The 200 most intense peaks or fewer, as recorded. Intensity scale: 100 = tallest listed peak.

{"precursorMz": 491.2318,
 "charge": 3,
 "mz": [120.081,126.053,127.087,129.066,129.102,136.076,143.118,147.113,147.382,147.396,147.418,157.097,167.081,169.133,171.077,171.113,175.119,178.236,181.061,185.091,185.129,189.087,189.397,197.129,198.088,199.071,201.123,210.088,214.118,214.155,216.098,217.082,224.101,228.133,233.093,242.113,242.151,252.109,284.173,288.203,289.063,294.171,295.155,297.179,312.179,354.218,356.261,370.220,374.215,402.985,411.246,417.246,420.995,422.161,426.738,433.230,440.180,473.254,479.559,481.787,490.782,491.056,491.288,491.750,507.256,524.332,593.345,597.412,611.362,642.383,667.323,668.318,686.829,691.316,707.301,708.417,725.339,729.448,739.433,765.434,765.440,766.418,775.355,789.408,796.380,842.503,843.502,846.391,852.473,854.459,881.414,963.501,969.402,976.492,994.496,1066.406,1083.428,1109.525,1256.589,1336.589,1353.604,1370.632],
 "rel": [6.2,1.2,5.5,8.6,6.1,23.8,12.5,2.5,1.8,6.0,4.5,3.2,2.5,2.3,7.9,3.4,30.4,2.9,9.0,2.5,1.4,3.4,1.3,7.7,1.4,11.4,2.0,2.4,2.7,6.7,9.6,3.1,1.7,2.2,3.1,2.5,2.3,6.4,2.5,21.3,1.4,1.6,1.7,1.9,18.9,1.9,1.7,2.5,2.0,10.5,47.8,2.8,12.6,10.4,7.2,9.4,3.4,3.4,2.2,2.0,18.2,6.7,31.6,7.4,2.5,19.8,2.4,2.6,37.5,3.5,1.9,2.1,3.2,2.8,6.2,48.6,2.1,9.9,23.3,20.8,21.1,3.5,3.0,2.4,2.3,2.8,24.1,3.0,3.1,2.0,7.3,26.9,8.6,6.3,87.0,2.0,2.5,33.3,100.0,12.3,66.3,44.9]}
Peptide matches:
#1 TNFN[+0.9840]ERYEELR [98%]
Chemical formula: C63H94N18O23
Calculated monoisotopic mass: 1470.6739 Da
Precursor error: -0.2 ppm
Share of listed intensity explained: 41%
Bonds covered: 8 of 10
Neutral mass: 1470.674 Da
Stretches of unproven order: R6-E8
What each peak is: 120.08 -> immonium F | 136.08 -> immonium Y | 175.12 -> y1 | 198.09 -> b2-H2O | 199.07 -> b2-NH3 | 216.10 -> b2 | 288.20 -> y2 | 417.25 -> y3 | 433.23 -> y6++ | 976.49 -> y7-H2O | 994.50 -> y7 | 1109.53 -> y8 | 1256.59 -> y9 | 1353.60 -> y10-NH3 | 1370.63 -> y10

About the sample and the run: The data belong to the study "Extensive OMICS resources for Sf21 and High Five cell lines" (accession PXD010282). Species listed for the study: Spodoptera frugiperda and Trichoplusia ni. Recorded for this sample: strain: High Five; material: cells; extract: tryptic peptides, high pH reversed-phase prefractionated; method: MaxQuant Andromeda peak list, HCD FTMS. Enzyme used for proteolysis: trypsin. Fragment peaks have been charge-reduced to 1+ wherever their charge could be determined.